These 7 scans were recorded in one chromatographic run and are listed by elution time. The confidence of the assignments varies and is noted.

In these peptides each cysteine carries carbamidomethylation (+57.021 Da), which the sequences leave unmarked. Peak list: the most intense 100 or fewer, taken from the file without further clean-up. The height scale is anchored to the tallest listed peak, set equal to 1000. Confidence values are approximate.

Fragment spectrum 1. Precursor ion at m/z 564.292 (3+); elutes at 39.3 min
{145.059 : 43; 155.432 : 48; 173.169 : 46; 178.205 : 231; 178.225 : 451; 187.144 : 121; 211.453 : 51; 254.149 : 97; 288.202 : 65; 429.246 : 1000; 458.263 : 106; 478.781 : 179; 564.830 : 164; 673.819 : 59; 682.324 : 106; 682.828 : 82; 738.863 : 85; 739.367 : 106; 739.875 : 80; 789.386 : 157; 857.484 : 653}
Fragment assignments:
ion	m/z
y4	458.263
y10(2+)	682.324
y11(2+)	738.863
y12(2+)	789.386
y10-NH3(2+)	673.819
a2	187.144
y10(2+) isotope	682.828
y11(2+) isotope	739.367
y11(2+) 2nd isotope	739.875
Peptide call: ITICKSCQK[+114.0429]PVDK (toss-up, 50%); alternatively ITICK[+114.0429]SCQKPVDK (long shot, 30%); alternatively ITICKSCQKPVDK[+114.0429] (long shot, 10%)

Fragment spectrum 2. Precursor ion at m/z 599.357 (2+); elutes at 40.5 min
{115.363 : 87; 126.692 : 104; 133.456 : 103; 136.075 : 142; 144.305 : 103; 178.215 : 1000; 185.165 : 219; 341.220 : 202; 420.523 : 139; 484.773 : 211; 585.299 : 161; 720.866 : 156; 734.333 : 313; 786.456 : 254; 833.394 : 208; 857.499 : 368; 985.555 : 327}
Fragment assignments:
ion	m/z
y6	786.456
y7	857.499
y8	985.555
b3	341.220
y8-NH3(2+)	484.773
a2	185.165
Peptide call: VLQAAAK[+114.0429]NIR (very likely, 90%)

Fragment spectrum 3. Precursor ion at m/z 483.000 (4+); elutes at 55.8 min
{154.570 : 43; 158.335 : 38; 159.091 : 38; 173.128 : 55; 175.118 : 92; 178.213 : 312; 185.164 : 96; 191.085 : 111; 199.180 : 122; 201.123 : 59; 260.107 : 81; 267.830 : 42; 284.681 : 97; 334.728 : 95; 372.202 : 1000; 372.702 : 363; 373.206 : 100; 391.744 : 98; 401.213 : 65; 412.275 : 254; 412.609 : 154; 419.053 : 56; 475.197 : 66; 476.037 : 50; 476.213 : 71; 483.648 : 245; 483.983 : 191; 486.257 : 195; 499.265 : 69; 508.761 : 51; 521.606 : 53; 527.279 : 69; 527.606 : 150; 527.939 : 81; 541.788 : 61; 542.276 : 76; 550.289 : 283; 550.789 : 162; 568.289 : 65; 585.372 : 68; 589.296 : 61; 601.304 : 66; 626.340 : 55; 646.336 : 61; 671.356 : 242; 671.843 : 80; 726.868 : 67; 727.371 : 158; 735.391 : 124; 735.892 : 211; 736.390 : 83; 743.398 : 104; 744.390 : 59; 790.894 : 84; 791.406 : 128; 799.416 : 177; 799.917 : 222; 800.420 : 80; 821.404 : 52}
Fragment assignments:
ion	m/z
y1	175.118
y3	401.213
y5	743.398
y5(2+)	372.202
y7(2+)	486.257
y8(2+)	550.289
y9(2+)	671.356
y10(2+)	735.391
y11(2+)	799.416
b2	201.123
y10-NH3(2+)	726.868
y11-NH3(2+)	790.894
b8-H2O(2+)	527.279
a2	173.128
internal-MQ	260.107
internal-SMQQ	475.197
internal-QQK[+114.0429]	499.265
W immonium	159.091
y5(2+) isotope	372.702
y5(2+) 2nd isotope	373.206
y8(2+) isotope	550.789
y10(2+) isotope	735.892
y10(2+) 2nd isotope	736.390
y11(2+) isotope	799.917
y11(2+) 2nd isotope	800.420
Peptide call: LSMQQK[+114.0429]QLDWRPER (near certain, 99%)

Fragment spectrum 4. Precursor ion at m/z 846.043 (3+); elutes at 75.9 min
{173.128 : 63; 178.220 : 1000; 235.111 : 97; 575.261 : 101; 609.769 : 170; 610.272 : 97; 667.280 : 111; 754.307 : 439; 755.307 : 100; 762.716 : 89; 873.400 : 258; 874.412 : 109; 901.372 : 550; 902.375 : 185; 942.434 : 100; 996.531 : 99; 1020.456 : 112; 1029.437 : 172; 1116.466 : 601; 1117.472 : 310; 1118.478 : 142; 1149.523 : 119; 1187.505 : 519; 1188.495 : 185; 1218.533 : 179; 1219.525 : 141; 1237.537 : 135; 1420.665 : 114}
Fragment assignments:
ion	m/z
y6	667.280
y7	754.307
y8	901.372
y9	1029.437
y10	1116.466
y11	1187.505
b7	873.400
b9	1149.523
b9(2+)	575.261
b12	1420.665
b10-H2O	1218.533
b10-H2O(2+)	609.769
internal-FS	235.111
b10-H2O(2+) isotope	610.272
y7 isotope	755.307
y8 isotope	902.375
y10 isotope	1117.472
y10 2nd isotope	1118.478
Peptide call: IK[+114.0429]SGEEDFESLASQFSDCSSAK (very likely, 90%)

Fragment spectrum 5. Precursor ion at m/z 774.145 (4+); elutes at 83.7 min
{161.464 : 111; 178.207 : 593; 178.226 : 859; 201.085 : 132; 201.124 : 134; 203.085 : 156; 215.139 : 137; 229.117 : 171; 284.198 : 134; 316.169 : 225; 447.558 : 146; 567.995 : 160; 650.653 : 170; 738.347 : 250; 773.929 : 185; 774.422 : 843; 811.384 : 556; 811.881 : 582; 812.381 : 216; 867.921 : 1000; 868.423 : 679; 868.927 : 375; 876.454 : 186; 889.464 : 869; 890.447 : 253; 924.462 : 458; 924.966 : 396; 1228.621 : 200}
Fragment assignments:
ion	m/z
y8	889.464
y11	1228.621
y14(2+)	811.384
y15(2+)	867.921
y16(2+)	924.462
b3	284.198
internal-VT	201.124
internal-LT	215.139
y14(2+) isotope	811.881
y14(2+) 2nd isotope	812.381
y15(2+) isotope	868.423
y15(2+) 2nd isotope	868.927
y16(2+) isotope	924.966
Peptide call: GILTTEK[+114.0429]QNFLLFDMTTHPVTNTTEK (toss-up, 60%)

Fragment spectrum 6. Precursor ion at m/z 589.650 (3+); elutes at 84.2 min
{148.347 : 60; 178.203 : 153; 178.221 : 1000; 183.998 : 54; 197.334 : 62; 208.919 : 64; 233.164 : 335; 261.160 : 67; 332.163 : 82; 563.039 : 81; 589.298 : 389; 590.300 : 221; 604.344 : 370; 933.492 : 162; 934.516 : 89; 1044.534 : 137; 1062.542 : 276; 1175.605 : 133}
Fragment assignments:
ion	m/z
y4	604.344
y7	933.492
y8	1062.542
y9	1175.605
b2	261.160
y8-H2O	1044.534
a2	233.164
internal-MSL	332.163
Peptide call: LFMSLLEDTLSK[+114.0429]QK (very likely, 90%)

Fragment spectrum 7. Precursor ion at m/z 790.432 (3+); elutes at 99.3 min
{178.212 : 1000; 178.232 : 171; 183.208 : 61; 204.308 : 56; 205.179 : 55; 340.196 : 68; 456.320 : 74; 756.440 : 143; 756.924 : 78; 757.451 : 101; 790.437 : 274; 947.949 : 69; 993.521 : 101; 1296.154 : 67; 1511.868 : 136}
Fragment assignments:
ion	m/z
y4	456.320
y12	1511.868
y12(2+)	756.440
p(3+)	790.437
Peptide call: GGGTLCAQLPALWK[+114.0429]AFQPLVK (toss-up, 55%)

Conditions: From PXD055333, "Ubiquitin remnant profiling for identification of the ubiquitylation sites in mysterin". Species: Homo sapiens. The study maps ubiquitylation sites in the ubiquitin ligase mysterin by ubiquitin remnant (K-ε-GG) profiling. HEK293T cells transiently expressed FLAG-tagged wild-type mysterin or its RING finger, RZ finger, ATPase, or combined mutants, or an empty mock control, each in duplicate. Sample details: strain: HEK293T; material: cells; extract: K-ε-GG ubiquitin remnant peptide enrichment. The digesting enzyme was trypsin. MS2 spectra: HCD, acquired on Orbitrap Fusion Lumos.